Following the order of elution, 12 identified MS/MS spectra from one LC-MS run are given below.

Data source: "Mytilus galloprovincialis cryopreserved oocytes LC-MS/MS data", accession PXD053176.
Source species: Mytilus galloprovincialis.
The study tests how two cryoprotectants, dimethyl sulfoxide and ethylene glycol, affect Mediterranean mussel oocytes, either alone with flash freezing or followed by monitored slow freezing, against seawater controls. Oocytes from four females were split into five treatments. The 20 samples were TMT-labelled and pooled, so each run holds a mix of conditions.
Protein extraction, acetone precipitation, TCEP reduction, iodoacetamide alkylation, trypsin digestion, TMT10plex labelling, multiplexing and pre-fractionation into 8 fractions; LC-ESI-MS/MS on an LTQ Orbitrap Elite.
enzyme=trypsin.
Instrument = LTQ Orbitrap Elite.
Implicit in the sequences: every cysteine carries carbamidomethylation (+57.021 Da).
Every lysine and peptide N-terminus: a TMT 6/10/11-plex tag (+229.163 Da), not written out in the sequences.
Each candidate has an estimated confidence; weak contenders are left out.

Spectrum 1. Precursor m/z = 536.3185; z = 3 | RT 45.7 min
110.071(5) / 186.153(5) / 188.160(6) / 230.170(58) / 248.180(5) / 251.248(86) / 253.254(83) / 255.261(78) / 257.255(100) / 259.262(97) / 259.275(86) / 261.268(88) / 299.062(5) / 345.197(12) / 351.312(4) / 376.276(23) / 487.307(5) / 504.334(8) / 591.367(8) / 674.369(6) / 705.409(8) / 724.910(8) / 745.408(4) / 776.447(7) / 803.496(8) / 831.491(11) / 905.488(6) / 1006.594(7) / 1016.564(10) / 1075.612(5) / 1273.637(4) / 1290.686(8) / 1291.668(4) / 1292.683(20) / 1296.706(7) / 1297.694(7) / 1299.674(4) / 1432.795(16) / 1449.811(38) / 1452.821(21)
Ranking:
1. DKEANSQK (confidence 90%)
Mass error: +2.6 ppm
Species: Mytilus galloprovincialis
Fragment assignments:
110.071(5) = ? / 186.153(5) = ? / 188.160(6) = ? / 230.170(58) = cleaved tag / 248.180(5) = ? / 251.248(86) = ? / 253.254(83) = ? / 255.261(78) = ? / 257.255(100) = ? / 259.262(97) = ? / 259.275(86) = ? / 261.268(88) = ? / 299.062(5) = ? / 345.197(12) = b1 / 351.312(4) = ? / 376.276(23) = y1 / 487.307(5) = y2-NH3 / 504.334(8) = y2 / 591.367(8) = y3 / 674.369(6) = ? / 705.409(8) = y4 / 724.910(8) = ? / 745.408(4) = ? / 776.447(7) = y5 / 803.496(8) = a3 / 831.491(11) = b3 / 905.488(6) = y6 / 1006.594(7) = ? / 1016.564(10) = ? / 1075.612(5) = ? / 1273.637(4) = ? / 1290.686(8) = ? / 1291.668(4) = ? / 1292.683(20) = ? / 1296.706(7) = ? / 1297.694(7) = ? / 1299.674(4) = ? / 1432.795(16) = ? / 1449.811(38) = ? / 1452.821(21) = ?

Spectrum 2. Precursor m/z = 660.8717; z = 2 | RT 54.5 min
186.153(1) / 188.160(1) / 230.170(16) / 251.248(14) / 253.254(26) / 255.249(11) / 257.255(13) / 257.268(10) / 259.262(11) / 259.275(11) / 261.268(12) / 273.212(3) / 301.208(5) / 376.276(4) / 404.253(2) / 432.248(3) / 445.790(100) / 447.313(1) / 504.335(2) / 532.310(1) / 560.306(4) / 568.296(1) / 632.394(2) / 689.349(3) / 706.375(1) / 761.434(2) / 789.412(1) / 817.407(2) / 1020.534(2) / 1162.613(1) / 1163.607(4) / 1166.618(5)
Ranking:
1. AMQEQQK (confidence 90%)
Mass error: +1.2 ppm
Species: Mytilus galloprovincialis
Fragment assignments:
186.153(1) = ? / 188.160(1) = ? / 230.170(16) = cleaved tag / 251.248(14) = ? / 253.254(26) = ? / 255.249(11) = ? / 257.255(13) = ? / 257.268(10) = ? / 259.262(11) = ? / 259.275(11) = ? / 261.268(12) = ? / 273.212(3) = a1 / 301.208(5) = b1 / 376.276(4) = y1 / 404.253(2) = a2 / 432.248(3) = b2 / 445.790(100) = ? / 447.313(1) = ? / 504.335(2) = y2 / 532.310(1) = a3 / 560.306(4) = b3 / 568.296(1) = ? / 632.394(2) = y3 / 689.349(3) = b4 / 706.375(1) = ? / 761.434(2) = y4 / 789.412(1) = a5 / 817.407(2) = b5 / 1020.534(2) = y6 / 1162.613(1) = ? / 1163.607(4) = ? / 1166.618(5) = ?

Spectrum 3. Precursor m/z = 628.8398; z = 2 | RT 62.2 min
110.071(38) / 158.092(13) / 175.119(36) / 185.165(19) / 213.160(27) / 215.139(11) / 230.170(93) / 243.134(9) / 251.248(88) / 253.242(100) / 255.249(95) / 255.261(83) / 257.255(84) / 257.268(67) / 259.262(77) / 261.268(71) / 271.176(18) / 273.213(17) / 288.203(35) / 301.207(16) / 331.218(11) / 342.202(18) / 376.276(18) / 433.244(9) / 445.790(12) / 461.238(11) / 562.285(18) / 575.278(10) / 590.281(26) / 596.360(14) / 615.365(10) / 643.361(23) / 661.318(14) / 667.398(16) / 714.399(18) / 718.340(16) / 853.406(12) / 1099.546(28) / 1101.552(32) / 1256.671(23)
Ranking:
1. ACEAGYK (confidence 90%)
Mass error: +1.1 ppm
Species: Mytilus galloprovincialis
Fragment assignments:
110.071(38) = ? / 158.092(13) = ? / 175.119(36) = ? / 185.165(19) = ? / 213.160(27) = ? / 215.139(11) = ? / 230.170(93) = cleaved tag / 243.134(9) = ? / 251.248(88) = ? / 253.242(100) = ? / 255.249(95) = ? / 255.261(83) = ? / 257.255(84) = ? / 257.268(67) = ? / 259.262(77) = ? / 261.268(71) = ? / 271.176(18) = ? / 273.213(17) = a1 / 288.203(35) = ? / 301.207(16) = b1 / 331.218(11) = ? / 342.202(18) = ? / 376.276(18) = y1 / 433.244(9) = a2 / 445.790(12) = ? / 461.238(11) = b2 / 562.285(18) = a3 / 575.278(10) = ? / 590.281(26) = b3 / 596.360(14) = y3 / 615.365(10) = ? / 643.361(23) = ? / 661.318(14) = b4 / 667.398(16) = y4 / 714.399(18) = ? / 718.340(16) = b5 / 853.406(12) = ? / 1099.546(28) = ? / 1101.552(32) = ? / 1256.671(23) = precursor

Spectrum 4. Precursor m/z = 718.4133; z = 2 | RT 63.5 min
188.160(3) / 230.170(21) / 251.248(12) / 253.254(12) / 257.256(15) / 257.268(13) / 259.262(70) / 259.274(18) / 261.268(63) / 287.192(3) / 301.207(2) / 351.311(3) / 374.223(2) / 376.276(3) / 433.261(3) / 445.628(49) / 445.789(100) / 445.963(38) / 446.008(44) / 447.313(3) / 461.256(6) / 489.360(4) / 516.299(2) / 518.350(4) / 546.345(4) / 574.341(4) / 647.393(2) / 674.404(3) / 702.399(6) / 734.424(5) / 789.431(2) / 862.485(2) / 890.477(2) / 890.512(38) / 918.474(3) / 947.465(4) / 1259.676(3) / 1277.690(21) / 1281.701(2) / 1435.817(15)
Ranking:
1. TGQSQTDLK (confidence 90%)
Mass error: +2.5 ppm
Species: Mytilus galloprovincialis
Fragment assignments:
188.160(3) = ? / 230.170(21) = cleaved tag / 251.248(12) = ? / 253.254(12) = ? / 257.256(15) = ? / 257.268(13) = ? / 259.262(70) = ? / 259.274(18) = ? / 261.268(63) = ? / 287.192(3) = ? / 301.207(2) = ? / 351.311(3) = ? / 374.223(2) = ? / 376.276(3) = y1 / 433.261(3) = ? / 445.628(49) = ? / 445.789(100) = ? / 445.963(38) = ? / 446.008(44) = ? / 447.313(3) = ? / 461.256(6) = ? / 489.360(4) = y2 / 516.299(2) = b3 / 518.350(4) = ? / 546.345(4) = ? / 574.341(4) = ? / 647.393(2) = ? / 674.404(3) = ? / 702.399(6) = ? / 734.424(5) = ? / 789.431(2) = ? / 862.485(2) = ? / 890.477(2) = ? / 890.512(38) = ? / 918.474(3) = ? / 947.465(4) = b7 / 1259.676(3) = ? / 1277.690(21) = ? / 1281.701(2) = ? / 1435.817(15) = precursor

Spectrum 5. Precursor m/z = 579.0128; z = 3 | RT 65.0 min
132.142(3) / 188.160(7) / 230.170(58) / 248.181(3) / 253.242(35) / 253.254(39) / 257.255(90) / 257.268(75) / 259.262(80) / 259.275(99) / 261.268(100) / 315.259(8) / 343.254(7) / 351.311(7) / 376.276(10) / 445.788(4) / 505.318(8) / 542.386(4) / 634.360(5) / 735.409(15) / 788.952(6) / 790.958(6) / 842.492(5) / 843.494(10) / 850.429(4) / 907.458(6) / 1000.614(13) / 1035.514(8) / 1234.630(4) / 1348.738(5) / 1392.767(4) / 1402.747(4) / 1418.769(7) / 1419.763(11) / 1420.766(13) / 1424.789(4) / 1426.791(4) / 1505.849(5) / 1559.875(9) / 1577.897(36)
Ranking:
1. LKQGDTEEK (confidence 90%)
Mass error: +1.9 ppm
Species: Mytilus galloprovincialis
Fragment assignments:
132.142(3) = ? / 188.160(7) = ? / 230.170(58) = cleaved tag / 248.181(3) = ? / 253.242(35) = ? / 253.254(39) = ? / 257.255(90) = ? / 257.268(75) = ? / 259.262(80) = ? / 259.275(99) = ? / 261.268(100) = ? / 315.259(8) = a1 / 343.254(7) = b1 / 351.311(7) = ? / 376.276(10) = y1 / 445.788(4) = ? / 505.318(8) = y2 / 542.386(4) = ? / 634.360(5) = y3 / 735.409(15) = y4 / 788.952(6) = ? / 790.958(6) = ? / 842.492(5) = ? / 843.494(10) = ? / 850.429(4) = y5 / 907.458(6) = y6 / 1000.614(13) = b5 / 1035.514(8) = y7 / 1234.630(4) = ? / 1348.738(5) = ? / 1392.767(4) = y8 / 1402.747(4) = ? / 1418.769(7) = ? / 1419.763(11) = ? / 1420.766(13) = ? / 1424.789(4) = ? / 1426.791(4) = ? / 1505.849(5) = ? / 1559.875(9) = ? / 1577.897(36) = ?

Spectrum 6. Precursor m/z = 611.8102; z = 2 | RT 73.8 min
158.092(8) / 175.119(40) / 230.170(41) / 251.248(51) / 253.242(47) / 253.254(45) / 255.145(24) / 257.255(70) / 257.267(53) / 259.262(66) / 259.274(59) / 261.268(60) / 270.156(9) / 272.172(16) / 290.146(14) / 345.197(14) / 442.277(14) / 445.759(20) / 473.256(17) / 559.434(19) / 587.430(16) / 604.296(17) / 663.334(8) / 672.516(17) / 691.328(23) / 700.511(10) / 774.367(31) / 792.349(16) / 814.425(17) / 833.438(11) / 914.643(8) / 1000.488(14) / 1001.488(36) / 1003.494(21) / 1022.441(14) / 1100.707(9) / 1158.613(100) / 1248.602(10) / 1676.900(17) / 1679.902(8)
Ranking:
1. DQMSM[Oxidation]IPR (confidence 90%)
Mass error: +0.8 ppm
Species: Mytilus galloprovincialis
Fragment assignments:
158.092(8) = y1-NH3 / 175.119(40) = y1 / 230.170(41) = cleaved tag / 251.248(51) = ? / 253.242(47) = ? / 253.254(45) = ? / 255.145(24) = y2-NH3 / 257.255(70) = ? / 257.267(53) = ? / 259.262(66) = ? / 259.274(59) = ? / 261.268(60) = ? / 270.156(9) = ? / 272.172(16) = y2 / 290.146(14) = ? / 345.197(14) = b1 / 442.277(14) = ? / 445.759(20) = ? / 473.256(17) = b2 / 559.434(19) = ? / 587.430(16) = ? / 604.296(17) = b3 / 663.334(8) = a4 / 672.516(17) = ? / 691.328(23) = b4 / 700.511(10) = ? / 774.367(31) = b5-CH4SO / 792.349(16) = ? / 814.425(17) = y7-CH4SO / 833.438(11) = ? / 914.643(8) = ? / 1000.488(14) = ? / 1001.488(36) = ? / 1003.494(21) = ? / 1022.441(14) = ? / 1100.707(9) = ? / 1158.613(100) = ? / 1248.602(10) = ? / 1676.900(17) = ? / 1679.902(8) = ?
Probably mixed in: KLLTEGTQSEDR [z=3] - y2 290.146, b2 700.511, y7 792.349, b4 914.643, y9 1022.441, b6 1100.707, y11 1248.602

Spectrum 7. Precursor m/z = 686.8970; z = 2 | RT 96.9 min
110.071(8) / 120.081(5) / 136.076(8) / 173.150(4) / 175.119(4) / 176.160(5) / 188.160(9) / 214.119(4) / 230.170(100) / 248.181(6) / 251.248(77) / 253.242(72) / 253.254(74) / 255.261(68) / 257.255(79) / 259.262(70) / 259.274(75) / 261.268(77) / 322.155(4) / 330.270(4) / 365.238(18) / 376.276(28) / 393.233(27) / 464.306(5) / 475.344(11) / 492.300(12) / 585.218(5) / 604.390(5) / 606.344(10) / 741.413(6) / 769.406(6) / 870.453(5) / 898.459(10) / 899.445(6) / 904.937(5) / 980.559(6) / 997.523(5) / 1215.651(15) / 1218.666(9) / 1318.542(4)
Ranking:
1. YVNYEVK (confidence 99%)
Mass error: -0.7 ppm
Species: Mytilus galloprovincialis
Fragment assignments:
110.071(8) = ? / 120.081(5) = ? / 136.076(8) = imm. Y / 173.150(4) = ? / 175.119(4) = ? / 176.160(5) = ? / 188.160(9) = ? / 214.119(4) = ? / 230.170(100) = cleaved tag / 248.181(6) = ? / 251.248(77) = ? / 253.242(72) = ? / 253.254(74) = ? / 255.261(68) = ? / 257.255(79) = ? / 259.262(70) = ? / 259.274(75) = ? / 261.268(77) = ? / 322.155(4) = ? / 330.270(4) = ? / 365.238(18) = a1 / 376.276(28) = y1 / 393.233(27) = b1 / 464.306(5) = a2 / 475.344(11) = y2 / 492.300(12) = b2 / 585.218(5) = ? / 604.390(5) = y3 / 606.344(10) = b3 / 741.413(6) = a4 / 769.406(6) = b4 / 870.453(5) = a5 / 898.459(10) = b5 / 899.445(6) = ? / 904.937(5) = ? / 980.559(6) = y6 / 997.523(5) = b6 / 1215.651(15) = ? / 1218.666(9) = ? / 1318.542(4) = ?

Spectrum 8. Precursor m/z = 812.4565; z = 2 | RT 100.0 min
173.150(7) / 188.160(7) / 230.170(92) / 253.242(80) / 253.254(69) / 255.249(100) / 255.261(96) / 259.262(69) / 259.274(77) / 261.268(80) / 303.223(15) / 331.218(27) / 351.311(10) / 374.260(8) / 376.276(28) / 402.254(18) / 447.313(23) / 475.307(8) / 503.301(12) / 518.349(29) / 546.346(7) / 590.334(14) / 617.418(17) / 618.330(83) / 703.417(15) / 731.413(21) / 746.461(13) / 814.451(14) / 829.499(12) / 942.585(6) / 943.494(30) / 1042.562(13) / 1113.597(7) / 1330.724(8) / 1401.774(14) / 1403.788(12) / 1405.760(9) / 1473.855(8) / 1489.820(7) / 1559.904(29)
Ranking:
1. TATDLM[Oxidation]EVAAK (confidence 99%)
Mass error: +1.8 ppm
Fragment assignments:
173.150(7) = ? / 188.160(7) = ? / 230.170(92) = cleaved tag / 253.242(80) = ? / 253.254(69) = ? / 255.249(100) = ? / 255.261(96) = ? / 259.262(69) = ? / 259.274(77) = ? / 261.268(80) = ? / 303.223(15) = a1 / 331.218(27) = b1 / 351.311(10) = ? / 374.260(8) = a2 / 376.276(28) = y1 / 402.254(18) = b2 / 447.313(23) = y2 / 475.307(8) = a3 / 503.301(12) = b3 / 518.349(29) = y3 / 546.346(7) = ? / 590.334(14) = a4 / 617.418(17) = y4 / 618.330(83) = b4 / 703.417(15) = a5 / 731.413(21) = b5 / 746.461(13) = y5 / 814.451(14) = b6-CH4SO / 829.499(12) = y6-CH4SO / 942.585(6) = y7-CH4SO / 943.494(30) = b7-CH4SO / 1042.562(13) = b8-CH4SO / 1113.597(7) = b9-CH4SO / 1330.724(8) = ? / 1401.774(14) = ? / 1403.788(12) = ? / 1405.760(9) = ? / 1473.855(8) = ? / 1489.820(7) = ? / 1559.904(29) = ?

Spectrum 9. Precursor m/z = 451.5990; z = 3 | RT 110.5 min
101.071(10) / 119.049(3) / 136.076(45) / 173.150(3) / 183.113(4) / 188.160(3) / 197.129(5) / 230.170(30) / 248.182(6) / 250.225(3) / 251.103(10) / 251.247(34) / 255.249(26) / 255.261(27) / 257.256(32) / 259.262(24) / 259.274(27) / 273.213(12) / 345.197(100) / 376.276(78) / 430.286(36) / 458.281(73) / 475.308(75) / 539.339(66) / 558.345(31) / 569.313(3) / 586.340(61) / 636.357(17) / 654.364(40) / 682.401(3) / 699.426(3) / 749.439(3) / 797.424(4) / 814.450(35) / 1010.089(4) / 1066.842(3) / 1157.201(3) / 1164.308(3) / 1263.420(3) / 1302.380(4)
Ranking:
1. DLQLDYK (confidence 99%)
Mass error: -0.1 ppm
Fragment assignments:
101.071(10) = imm. Q / 119.049(3) = ? / 136.076(45) = imm. Y / 173.150(3) = ? / 183.113(4) = ? / 188.160(3) = ? / 197.129(5) = ? / 230.170(30) = cleaved tag / 248.182(6) = ? / 250.225(3) = ? / 251.103(10) = ? / 251.247(34) = ? / 255.249(26) = ? / 255.261(27) = ? / 257.256(32) = ? / 259.262(24) = ? / 259.274(27) = ? / 273.213(12) = ? / 345.197(100) = b1 / 376.276(78) = y1 / 430.286(36) = a2 / 458.281(73) = b2 / 475.308(75) = ? / 539.339(66) = y2 / 558.345(31) = a3 / 569.313(3) = b3-NH3 / 586.340(61) = b3 / 636.357(17) = y3-H2O / 654.364(40) = y3 / 682.401(3) = b4-NH3 / 699.426(3) = b4 / 749.439(3) = y4-H2O / 797.424(4) = b5-NH3 / 814.450(35) = b5 / 1010.089(4) = ? / 1066.842(3) = ? / 1157.201(3) = ? / 1164.308(3) = ? / 1263.420(3) = ? / 1302.380(4) = ?

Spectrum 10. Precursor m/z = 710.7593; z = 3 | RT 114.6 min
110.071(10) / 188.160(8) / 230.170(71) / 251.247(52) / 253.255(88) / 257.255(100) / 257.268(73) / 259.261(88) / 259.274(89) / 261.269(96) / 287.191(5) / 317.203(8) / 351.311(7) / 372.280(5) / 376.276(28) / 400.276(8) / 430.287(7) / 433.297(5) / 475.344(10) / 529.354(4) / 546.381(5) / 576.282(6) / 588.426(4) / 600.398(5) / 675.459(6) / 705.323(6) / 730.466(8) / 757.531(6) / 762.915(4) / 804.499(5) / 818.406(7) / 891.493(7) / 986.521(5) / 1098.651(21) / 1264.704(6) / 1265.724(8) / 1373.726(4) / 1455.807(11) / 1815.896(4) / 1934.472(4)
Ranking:
1. GIKPEDVEESIVK (confidence 90%)
Mass error: +0.4 ppm
Species: Mytilus galloprovincialis
Fragment assignments:
110.071(10) = ? / 188.160(8) = ? / 230.170(71) = cleaved tag / 251.247(52) = ? / 253.255(88) = ? / 257.255(100) = ? / 257.268(73) = ? / 259.261(88) = ? / 259.274(89) = ? / 261.269(96) = ? / 287.191(5) = b1 / 317.203(8) = ? / 351.311(7) = ? / 372.280(5) = a2 / 376.276(28) = y1 / 400.276(8) = b2 / 430.287(7) = ? / 433.297(5) = ? / 475.344(10) = y2 / 529.354(4) = ? / 546.381(5) = ? / 576.282(6) = ? / 588.426(4) = y3 / 600.398(5) = ? / 675.459(6) = y4 / 705.323(6) = ? / 730.466(8) = ? / 757.531(6) = b3 / 762.915(4) = b10-H2O²⁺ / 804.499(5) = y5 / 818.406(7) = ? / 891.493(7) = ? / 986.521(5) = ? / 1098.651(21) = b6 / 1264.704(6) = ? / 1265.724(8) = ? / 1373.726(4) = y10 / 1455.807(11) = b9 / 1815.896(4) = ? / 1934.472(4) = ?

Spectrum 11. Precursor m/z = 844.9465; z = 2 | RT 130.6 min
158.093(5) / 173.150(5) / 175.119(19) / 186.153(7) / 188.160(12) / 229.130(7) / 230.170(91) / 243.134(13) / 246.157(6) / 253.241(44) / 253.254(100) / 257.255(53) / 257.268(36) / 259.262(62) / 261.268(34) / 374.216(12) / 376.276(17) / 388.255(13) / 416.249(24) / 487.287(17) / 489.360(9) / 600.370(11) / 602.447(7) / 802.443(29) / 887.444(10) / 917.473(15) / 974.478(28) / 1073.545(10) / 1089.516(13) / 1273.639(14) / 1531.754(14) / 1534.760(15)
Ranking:
1. WAIGDDSVIEQAR (confidence 99%)
Mass error: +3.1 ppm
Species: Mytilus galloprovincialis
Fragment assignments:
158.093(5) = y1-NH3 / 173.150(5) = ? / 175.119(19) = y1 / 186.153(7) = ? / 188.160(12) = ? / 229.130(7) = y2-NH3 / 230.170(91) = cleaved tag / 243.134(13) = ? / 246.157(6) = y2 / 253.241(44) = ? / 253.254(100) = ? / 257.255(53) = ? / 257.268(36) = ? / 259.262(62) = ? / 261.268(34) = ? / 374.216(12) = y3 / 376.276(17) = ? / 388.255(13) = a1 / 416.249(24) = b1 / 487.287(17) = b2 / 489.360(9) = ? / 600.370(11) = b3 / 602.447(7) = ? / 802.443(29) = y7 / 887.444(10) = b6 / 917.473(15) = y8 / 974.478(28) = b7 / 1073.545(10) = b8 / 1089.516(13) = y10 / 1273.639(14) = y12 / 1531.754(14) = ? / 1534.760(15) = ?

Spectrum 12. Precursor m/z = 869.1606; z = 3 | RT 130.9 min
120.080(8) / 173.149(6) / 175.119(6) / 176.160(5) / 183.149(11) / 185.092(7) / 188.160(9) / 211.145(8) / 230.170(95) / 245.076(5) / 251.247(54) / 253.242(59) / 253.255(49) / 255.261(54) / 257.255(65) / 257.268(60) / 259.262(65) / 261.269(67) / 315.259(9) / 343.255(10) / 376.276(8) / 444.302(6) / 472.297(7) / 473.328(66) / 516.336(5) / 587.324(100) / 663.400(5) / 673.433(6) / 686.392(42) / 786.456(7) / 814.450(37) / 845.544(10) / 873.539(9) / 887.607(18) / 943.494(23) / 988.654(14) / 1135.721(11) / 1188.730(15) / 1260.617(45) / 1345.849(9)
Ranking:
1. LEDVQETTDPLFTGKPK (confidence 99%)
Mass error: -0.7 ppm
Species: Mytilus galloprovincialis
Fragment assignments:
120.080(8) = imm. F / 173.149(6) = ? / 175.119(6) = ? / 176.160(5) = ? / 183.149(11) = ? / 185.092(7) = ? / 188.160(9) = ? / 211.145(8) = ? / 230.170(95) = cleaved tag / 245.076(5) = ? / 251.247(54) = ? / 253.242(59) = ? / 253.255(49) = ? / 255.261(54) = ? / 257.255(65) = ? / 257.268(60) = ? / 259.262(65) = ? / 261.269(67) = ? / 315.259(9) = a1 / 343.255(10) = b1 / 376.276(8) = y1 / 444.302(6) = ? / 472.297(7) = b2 / 473.328(66) = y2 / 516.336(5) = internal TGK / 587.324(100) = b3 / 663.400(5) = internal FTGK / 673.433(6) = y8²⁺ / 686.392(42) = b4 / 786.456(7) = a5 / 814.450(37) = b5 / 845.544(10) = ? / 873.539(9) = internal PLFTGK / 887.607(18) = y4 / 943.494(23) = b6 / 988.654(14) = y5 / 1135.721(11) = y6 / 1188.730(15) = ? / 1260.617(45) = b9 / 1345.849(9) = y8